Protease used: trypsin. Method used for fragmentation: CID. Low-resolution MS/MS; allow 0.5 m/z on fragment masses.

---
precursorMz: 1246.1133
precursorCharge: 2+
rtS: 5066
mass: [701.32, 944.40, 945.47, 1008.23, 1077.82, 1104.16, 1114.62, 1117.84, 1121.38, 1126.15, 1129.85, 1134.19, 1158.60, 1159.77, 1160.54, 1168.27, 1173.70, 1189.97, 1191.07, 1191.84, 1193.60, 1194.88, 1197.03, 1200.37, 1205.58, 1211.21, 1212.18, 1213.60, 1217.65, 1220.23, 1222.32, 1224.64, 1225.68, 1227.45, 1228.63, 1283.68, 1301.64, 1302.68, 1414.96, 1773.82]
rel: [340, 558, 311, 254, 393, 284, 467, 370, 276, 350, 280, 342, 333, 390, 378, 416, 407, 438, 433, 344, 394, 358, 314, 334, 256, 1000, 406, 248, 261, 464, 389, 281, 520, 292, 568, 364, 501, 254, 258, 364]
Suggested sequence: QEAFLEN(+0.98)EDLGNSVGSVEALLQK
Chance of being right: 65%
Competing matches: Q(+0.98)EAFLENEDLGNSVGSVEALLQK (5%)
Fragment annotation under the best match:
944.40,y9
1301.64,y13
1117.84,y21++
1773.82,y17
701.32,y6
945.47,y9 isotope
1302.68,y13 isotope
1008.23,y19++